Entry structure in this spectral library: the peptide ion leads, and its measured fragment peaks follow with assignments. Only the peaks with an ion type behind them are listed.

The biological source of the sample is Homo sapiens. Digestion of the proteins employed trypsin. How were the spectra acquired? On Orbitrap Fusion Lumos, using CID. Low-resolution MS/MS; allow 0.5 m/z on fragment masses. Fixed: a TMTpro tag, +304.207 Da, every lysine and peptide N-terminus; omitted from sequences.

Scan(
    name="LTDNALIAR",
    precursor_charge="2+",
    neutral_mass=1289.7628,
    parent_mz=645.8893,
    mz_array=[390.18, 418.08, 634.20, 635.26, 636.68, 657.26, 658.21, 748.32, 772.29, 819.31, 873.30, 932.52, 1045.48, 1116.52],
    intensity_array=[10, 26, 100, 7, 39, 86, 7, 9, 9, 22, 41, 29, 18, 22],
    label=["a1", "b1", "b3", "b3 M+1", "precursor-H2O 2+", "y6", "y6 M+1", "b4", "y7", "b5", "y8", "b6", "b7", "b8"]
)
Conf.: almost certain, 99%

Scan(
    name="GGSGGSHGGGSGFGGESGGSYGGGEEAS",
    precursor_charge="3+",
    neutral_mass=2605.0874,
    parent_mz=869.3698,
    mz_array=[508.08, 551.79, 580.16, 606.15, 653.90, 682.27, 710.76, 769.24, 775.48, 818.77, 847.61, 856.24, 919.75, 970.18, 1001.43, 1029.63, 1057.28, 1058.26, 1086.68, 1151.34, 1215.67],
    intensity_array=[12, 28, 12, 30, 64, 15, 24, 18, 86, 36, 20, 11, 54, 11, 100, 22, 28, 31, 16, 34, 51],
    label=["b10 2+", "b11 2+", "b12 2+", "y7", "b13 2+", "b14 2+", "b15 2+", "y8", "b16 2+", "b17 2+", "b18 2+", "y9", "b20 2+", "y11", "b21 2+", "b22 2+", "y12", "b23 2+", "b24 2+", "b25 2+", "b26 2+"]
)
Conf.: almost certain, 99%

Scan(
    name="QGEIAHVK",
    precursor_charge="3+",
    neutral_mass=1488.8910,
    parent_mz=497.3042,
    mz_array=[344.09, 366.54, 379.70, 402.06, 436.16, 451.19, 452.11, 470.66, 491.23, 520.25, 529.16, 550.17, 551.16, 619.16, 620.16, 687.26, 732.24, 803.27, 804.38],
    intensity_array=[32, 4, 8, 3, 17, 72, 6, 100, 11, 34, 4, 45, 6, 18, 3, 9, 13, 43, 7],
    label=["y3 2+", "b4 2+", "y4 2+", "b5 2+", "y5 2+", "y1", "y1 M+1", "b6 2+", "precursor-H2O 3+", "b7 2+", "y7 2+", "y2", "y2 M+1", "b3", "b3 M+1", "y3", "b4", "b5", "b5 M+1"]
)
Conf.: almost certain, 99%